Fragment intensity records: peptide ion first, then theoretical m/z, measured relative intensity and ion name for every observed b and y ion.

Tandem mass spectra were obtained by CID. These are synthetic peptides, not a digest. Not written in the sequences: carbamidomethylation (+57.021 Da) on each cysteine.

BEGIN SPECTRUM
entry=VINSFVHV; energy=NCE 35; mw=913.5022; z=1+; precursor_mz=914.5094
#mz,Abund,assignment
255.145,3,y2
327.203,2,b3
354.214,12,y3
414.235,2,b4
501.282,5,y4
561.303,11,b5
588.314,7,y5
660.372,22,b6
702.357,15,y6
797.430,100,b7
815.441,18,y7
END SPECTRUM

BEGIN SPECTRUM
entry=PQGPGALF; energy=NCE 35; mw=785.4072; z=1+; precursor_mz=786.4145
#mz,Abund,assignment
226.119,2,b2
279.170,2,y2
283.140,13,b3
350.207,2,y3
380.193,2,b4
437.214,2,b5
504.282,36,y5
508.251,37,b6
561.303,100,y6
621.336,70,b7
689.362,8,y7
END SPECTRUM

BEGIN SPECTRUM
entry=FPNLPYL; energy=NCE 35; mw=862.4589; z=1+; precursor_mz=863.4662
#mz,Abund,assignment
245.128,3,b2
295.165,3,y2
359.171,18,b3
392.218,36,y3
472.255,100,b4
505.302,12,y4
569.308,6,b5
619.345,2,y5
716.398,10,y6
732.372,35,b6
END SPECTRUM

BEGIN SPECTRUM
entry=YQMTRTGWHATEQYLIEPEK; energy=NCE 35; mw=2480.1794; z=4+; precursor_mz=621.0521
#mz,Abund,assignment
276.155,2,y2
292.129,3,b2
308.171,4,y5++
364.713,8,y6++
373.208,28,y3
387.847,1,b9+++
423.170,2,b3
445.208,1,b11+++
446.245,6,y7++
486.581,2,y12+++
488.223,2,b12+++
502.251,14,y4
510.274,2,y8++
512.737,2,b8++
524.217,1,b4
530.909,29,b13+++
548.607,2,y13+++
567.614,2,y14+++
574.795,2,y9++
581.267,2,b9++
585.263,17,b14+++
601.297,3,y15+++
615.335,29,y5
616.785,2,b10++
653.330,2,y16+++
660.838,7,y11++
667.309,3,b11++
680.318,1,b5
703.667,3,b17+++
728.419,25,y6
729.367,9,y12++
730.693,20,y18+++
731.830,11,b12++
773.379,2,y19+++
779.032,2,b19+++
781.366,5,b6
795.860,75,b13++
822.407,1,y13++
838.388,5,b7
877.391,100,b14++
891.482,7,y7
933.933,22,b15++
990.475,2,b16++
1054.997,2,b17++
END SPECTRUM

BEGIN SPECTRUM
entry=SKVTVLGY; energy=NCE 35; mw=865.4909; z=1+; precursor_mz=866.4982
#mz,Abund,assignment
315.203,4,b3
352.187,5,y3
416.250,9,b4
451.255,2,y4
515.319,48,b5
552.303,6,y5
628.403,100,b6
651.371,3,y6
685.424,59,b7
END SPECTRUM

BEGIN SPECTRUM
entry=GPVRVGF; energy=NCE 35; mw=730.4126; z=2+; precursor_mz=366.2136
#mz,Abund,assignment
155.081,33,b2
166.086,100,y1
205.629,2,b4++
223.108,78,y2
254.150,15,b3
255.163,2,b5++
283.674,9,b6++
289.176,4,y5++
322.176,29,y3
337.703,39,y6++
410.251,42,b4
478.277,67,y4
509.319,59,b5
566.341,76,b6
577.346,91,y5
END SPECTRUM

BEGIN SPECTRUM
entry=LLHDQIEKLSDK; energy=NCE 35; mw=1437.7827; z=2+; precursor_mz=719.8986
#mz,Abund,assignment
262.140,2,y2
349.172,8,y3
364.234,7,b3
462.256,8,y4
479.261,8,b4
538.285,2,y9++
545.816,3,b9++
589.332,5,b10++
590.351,13,y5
607.320,100,b5
646.846,13,b11++
663.357,13,y11++
832.477,8,y7
849.446,11,b7
960.536,14,y8
977.541,7,b8
1075.563,20,y9
1090.625,7,b9
1177.658,5,b10
1212.622,6,y10
1292.684,9,b11
END SPECTRUM

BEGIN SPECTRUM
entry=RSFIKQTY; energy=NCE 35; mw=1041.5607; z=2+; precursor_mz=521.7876
#mz,Abund,assignment
182.081,12,y1
244.140,2,b2
283.129,31,y2
380.727,17,b6++
391.209,9,b3
400.221,3,y6++
411.187,7,y3
431.251,57,b7++
504.293,100,b4
539.282,10,y4
632.388,91,b5
652.366,2,y5
760.446,54,b6
861.494,2,b7
886.467,2,y7
END SPECTRUM

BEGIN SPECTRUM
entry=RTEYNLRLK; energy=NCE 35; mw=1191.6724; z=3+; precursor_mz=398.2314
#mz,Abund,assignment
129.582,9,b2++
130.602,7,y2++
147.113,8,y1
258.156,9,b2
260.197,6,y2
265.195,11,y4++
275.635,3,b4++
322.216,9,y5++
332.656,1,b5++
387.199,100,b3
389.198,4,b6++
403.748,17,y6++
416.298,27,y3
467.249,57,b7++
468.269,25,y7++
518.793,3,y8++
523.791,37,b8++
529.382,38,y4
550.262,33,b4
643.425,18,y5
664.305,16,b5
777.389,1,b6
806.488,1,y6
END SPECTRUM

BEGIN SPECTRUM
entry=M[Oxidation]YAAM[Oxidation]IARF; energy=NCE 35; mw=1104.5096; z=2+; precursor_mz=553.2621
#mz,Abund,assignment
166.086,4,y1
311.106,31,b2
322.187,28,y2
327.176,1,y5++
382.143,40,b3
393.224,25,y3
398.213,2,y7++
453.180,10,b4
470.723,100,b8++
479.744,16,y8++
506.309,21,y4
600.216,10,b5
653.344,20,y5
713.300,12,b6
724.381,54,y6
784.337,14,b7
795.418,62,y7
940.438,5,b8
958.482,4,y8
END SPECTRUM

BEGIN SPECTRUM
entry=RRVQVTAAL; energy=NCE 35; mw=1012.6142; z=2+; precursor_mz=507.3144
#mz,Abund,assignment
203.139,16,y2
270.672,16,b4++
274.176,2,y3
313.210,8,b2
320.206,10,b5++
370.730,56,b6++
375.224,16,y4
406.248,96,b7++
412.278,10,b3
441.767,100,b8++
474.292,2,y5
540.336,5,b4
602.351,1,y6
639.405,4,b5
740.453,2,b6
811.490,7,b7
857.520,4,y8
882.527,3,b8
END SPECTRUM